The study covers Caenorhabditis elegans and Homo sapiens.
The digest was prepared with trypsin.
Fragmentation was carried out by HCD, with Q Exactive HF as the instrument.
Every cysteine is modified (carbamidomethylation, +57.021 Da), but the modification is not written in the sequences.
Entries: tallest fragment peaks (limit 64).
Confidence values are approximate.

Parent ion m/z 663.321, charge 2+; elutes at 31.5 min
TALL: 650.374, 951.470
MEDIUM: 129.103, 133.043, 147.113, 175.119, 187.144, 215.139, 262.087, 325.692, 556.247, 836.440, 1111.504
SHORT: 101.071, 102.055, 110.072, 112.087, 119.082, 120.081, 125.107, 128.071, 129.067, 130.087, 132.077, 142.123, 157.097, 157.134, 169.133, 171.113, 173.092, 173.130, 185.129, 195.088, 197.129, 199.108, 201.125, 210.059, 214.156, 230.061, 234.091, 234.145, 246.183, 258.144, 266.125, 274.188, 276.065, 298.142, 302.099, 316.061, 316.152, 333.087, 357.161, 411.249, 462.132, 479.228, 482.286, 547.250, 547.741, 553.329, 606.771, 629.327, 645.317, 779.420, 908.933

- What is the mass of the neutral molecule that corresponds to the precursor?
  1324.627 Da, which is the difference m/z − 1.00728 multiplied by 2.

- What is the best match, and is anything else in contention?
  LTCN[Deamidated]GEPAAHVR
Reliability: 99%

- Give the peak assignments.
  y1 = 175.119 | y2 = 274.188 | y3 = 411.249 | y4 = 482.286 | y5 = 553.329 | y6 = 650.374 | y6++ = 325.692 | y7 = 779.420 | y8 = 836.440 | y9 = 951.470 | y10 = 1111.504 | y10++ = 556.247 | y11++ = 606.771 | b2 = 215.139 | y10-H2O++ = 547.250 | y10-NH3++ = 547.741 | b2-H2O = 197.129 | b3-H2O = 357.161 | a2 = 187.144 | internal TC-CO = 234.091 | internal TC = 262.087 | internal CN[Deamidated] = 276.065 | internal EPA = 298.142 | internal N[Deamidated]GE = 302.099 | internal CN[Deamidated]G = 333.087 | internal CN[Deamidated]GE = 462.132 | immonium E = 102.055 | immonium H = 110.072 | immonium R-NH3 = 112.087 | immonium C(cam) = 133.043